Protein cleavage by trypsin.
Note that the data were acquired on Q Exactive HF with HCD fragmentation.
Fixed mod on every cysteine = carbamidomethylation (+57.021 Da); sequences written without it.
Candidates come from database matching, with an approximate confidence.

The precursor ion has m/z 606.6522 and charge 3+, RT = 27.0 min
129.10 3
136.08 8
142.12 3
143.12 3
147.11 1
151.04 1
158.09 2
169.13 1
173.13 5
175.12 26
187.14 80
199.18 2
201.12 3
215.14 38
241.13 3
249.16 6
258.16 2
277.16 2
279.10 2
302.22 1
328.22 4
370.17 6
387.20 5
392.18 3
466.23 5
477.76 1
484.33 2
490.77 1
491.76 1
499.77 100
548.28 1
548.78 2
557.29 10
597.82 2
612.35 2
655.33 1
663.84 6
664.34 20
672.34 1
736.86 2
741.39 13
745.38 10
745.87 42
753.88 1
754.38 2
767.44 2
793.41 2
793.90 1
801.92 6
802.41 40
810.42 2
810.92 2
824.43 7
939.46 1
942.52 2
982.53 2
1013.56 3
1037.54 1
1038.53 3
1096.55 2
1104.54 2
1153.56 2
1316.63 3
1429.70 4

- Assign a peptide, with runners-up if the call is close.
  TLIYDVN[Deamidated]TRPSGIPDR, very high, 99%

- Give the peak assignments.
  136.08 -> imm Y, 158.09 -> y1-NH3, 175.12 -> y1, 187.14 -> a2, 215.14 -> b2, 249.16 -> IY-CO internal, 258.16 -> TR internal, 277.16 -> IY internal, 279.10 -> YD internal, 328.22 -> b3, 370.17 -> y3-NH3, 387.20 -> y3, 392.18 -> IYD internal, 490.77 -> y9-H2O++, 499.77 -> y9++, 548.28 -> y10-H2O++, 548.78 -> y10-NH3++, 557.29 -> y10++, 597.82 -> y11-H2O++, 655.33 -> y12-H2O++, 664.34 -> y12++, 736.86 -> y13-H2O++, 741.39 -> y7, 745.87 -> y13++, 793.41 -> y14-H2O++, 793.90 -> y14-NH3++, 802.41 -> y14++, 1096.55 -> y10-NH3

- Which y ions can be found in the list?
  y1, y3, y7, y9, y10, y12, y13 and y14.

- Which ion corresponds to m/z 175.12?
  It is y1 at m/z 175.12: the last residue (R), charge 1+.

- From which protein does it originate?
  Ig-like domain-containing protein (A0A452QA44, Ursus americanus), residues 61 to 76; the same sequence is also encoded elsewhere (other genes: 4).